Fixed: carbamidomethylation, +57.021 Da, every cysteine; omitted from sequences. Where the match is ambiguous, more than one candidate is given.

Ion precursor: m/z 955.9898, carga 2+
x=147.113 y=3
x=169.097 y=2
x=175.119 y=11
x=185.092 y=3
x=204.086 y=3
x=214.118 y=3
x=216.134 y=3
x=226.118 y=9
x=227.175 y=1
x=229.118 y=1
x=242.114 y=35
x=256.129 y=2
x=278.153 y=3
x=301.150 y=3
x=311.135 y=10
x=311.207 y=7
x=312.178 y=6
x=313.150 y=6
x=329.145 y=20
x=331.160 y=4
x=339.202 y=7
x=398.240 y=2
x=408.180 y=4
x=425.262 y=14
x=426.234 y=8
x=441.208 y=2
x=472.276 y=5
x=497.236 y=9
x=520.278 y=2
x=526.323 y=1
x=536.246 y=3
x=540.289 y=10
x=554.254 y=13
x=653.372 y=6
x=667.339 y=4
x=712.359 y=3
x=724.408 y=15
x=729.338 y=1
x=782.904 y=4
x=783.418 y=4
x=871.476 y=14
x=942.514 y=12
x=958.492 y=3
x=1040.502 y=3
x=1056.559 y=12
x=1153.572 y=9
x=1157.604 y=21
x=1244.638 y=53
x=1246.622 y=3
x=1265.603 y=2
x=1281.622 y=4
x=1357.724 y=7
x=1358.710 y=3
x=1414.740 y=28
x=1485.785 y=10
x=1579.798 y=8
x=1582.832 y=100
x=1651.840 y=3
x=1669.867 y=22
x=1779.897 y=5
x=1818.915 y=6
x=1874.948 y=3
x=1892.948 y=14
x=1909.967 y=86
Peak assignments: int PA 169.097; y1 175.119; int SP 185.092; a2 214.118; int PAG 226.118; int LD 229.118; b2 242.114; int SPA 256.129; a3 301.150; b3-H2O 311.135; y2 312.178; int QSP 313.150; b3 329.145; int PAGL 339.202; y3 425.262; int PAGLS 426.234; b5 497.236; b6-H2O 536.246; y4 540.289; b6 554.254; y5 653.372; b7 667.339; y6 724.408; y7 871.476; y8 942.514; b11 1040.502; y9 1056.559; y10 1157.604; y11 1244.638; y12 1357.724; y13 1414.740; y14 1485.785; y15 1582.832; y16-H2O 1651.840; y16 1669.867; y17-H2O 1779.897
Peptide call: (ac)-AQSPAGLSTNAFALDLHR (almost certain)
Modified residues: acetylation on the N-terminus
Theoretical neutral mass: 1909.9646 Da
Precursor error: +0.2 ppm
Bonds covered: 16 of 17
Protein: Serpin domain-containing protein (NEMVEDRAFT_v1g186693, A7S7S1)
Protein positions: 2-19
Species: Nematostella vectensis
Observed mass: 1909.965 Da

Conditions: This one is from Nematostella vectensis. Protein cleavage by trypsin. Instrument used: Q Exactive. The software merged each recognised isotope cluster into one peak at charge 1.